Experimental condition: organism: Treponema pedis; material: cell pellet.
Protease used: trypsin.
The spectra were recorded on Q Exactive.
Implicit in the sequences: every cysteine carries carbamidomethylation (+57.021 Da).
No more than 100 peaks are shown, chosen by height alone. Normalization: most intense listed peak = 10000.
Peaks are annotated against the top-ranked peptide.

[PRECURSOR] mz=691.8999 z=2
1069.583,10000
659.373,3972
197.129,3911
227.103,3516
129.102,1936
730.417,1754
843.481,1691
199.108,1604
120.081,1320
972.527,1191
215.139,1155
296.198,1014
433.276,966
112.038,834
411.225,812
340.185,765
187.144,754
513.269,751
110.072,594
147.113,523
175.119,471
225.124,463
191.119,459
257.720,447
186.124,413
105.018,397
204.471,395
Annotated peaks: 147.113 [y1] | 433.276 [y4] | 659.373 [y6] | 730.417 [y7] | 843.481 [y8] | 972.527 [y9] | 1069.583 [y10] | 215.139 [b2] | 129.102 [y1-H2O] | 197.129 [b2-H2O] | 296.198 [b3-H2O] | 187.144 [a2] | 186.124 [internal GK] | 199.108 [internal PE-CO] | 227.103 [internal PE] | 340.185 [internal PEI] | 411.225 [internal PEIA] | 513.269 [internal PETGK]
Putative IDs:
#1 ITVPEIAPETGKK, confident, 99%
PTMs: none | Chemical formula: C62H107N15O20 | Precursor mass error: +2.6 ppm | Cleavages seen: 8 of 12 | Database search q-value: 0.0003 | From protein: Oxidoreductase (gltA, S5ZM04) | Protein positions: 172-184